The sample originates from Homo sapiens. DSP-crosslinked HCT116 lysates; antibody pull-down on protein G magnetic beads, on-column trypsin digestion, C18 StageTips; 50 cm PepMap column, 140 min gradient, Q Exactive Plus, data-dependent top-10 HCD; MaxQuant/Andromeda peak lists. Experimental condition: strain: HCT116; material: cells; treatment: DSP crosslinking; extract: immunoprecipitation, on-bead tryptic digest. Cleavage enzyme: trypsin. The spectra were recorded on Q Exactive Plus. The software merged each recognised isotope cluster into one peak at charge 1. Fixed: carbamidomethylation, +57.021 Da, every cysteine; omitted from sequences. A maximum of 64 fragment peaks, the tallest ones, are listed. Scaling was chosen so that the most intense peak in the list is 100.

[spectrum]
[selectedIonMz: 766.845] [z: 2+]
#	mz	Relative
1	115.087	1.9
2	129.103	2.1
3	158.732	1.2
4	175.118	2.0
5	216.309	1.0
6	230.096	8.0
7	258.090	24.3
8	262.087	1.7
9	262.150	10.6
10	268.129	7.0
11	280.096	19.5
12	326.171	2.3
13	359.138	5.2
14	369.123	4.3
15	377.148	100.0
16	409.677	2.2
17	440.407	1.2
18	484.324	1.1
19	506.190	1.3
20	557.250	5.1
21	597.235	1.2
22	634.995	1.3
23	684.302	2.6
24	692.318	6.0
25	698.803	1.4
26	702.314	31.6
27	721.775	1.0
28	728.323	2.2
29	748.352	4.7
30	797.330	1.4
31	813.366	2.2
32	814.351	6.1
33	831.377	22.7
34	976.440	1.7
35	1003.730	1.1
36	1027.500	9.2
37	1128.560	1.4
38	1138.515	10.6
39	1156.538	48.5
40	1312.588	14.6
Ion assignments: internal-PC-CO at 230.096; internal-PC at 258.090; y2-H2O at 262.087; y2 at 280.096; internal-PVE at 326.171; y3-H2O at 359.138; y3 at 377.148; y4 at 506.190; y6-H2O at 684.302; b13-NH3^2 at 698.803; y6 at 702.314; b8-H2O at 813.366; b8-NH3 at 814.351; b8 at 831.377; b10 at 1027.500; b11 at 1156.538
Leading candidate: NKNTMNGAPVEPCT 90%
Modified residues: only the fixed ones | Formula: C61H101N19O23S2 | Explained intensity: 77% | Protein match: C2 domain-containing protein 2 (C2CD2, Q9Y426) | Measured neutral mass: 1531.675 Da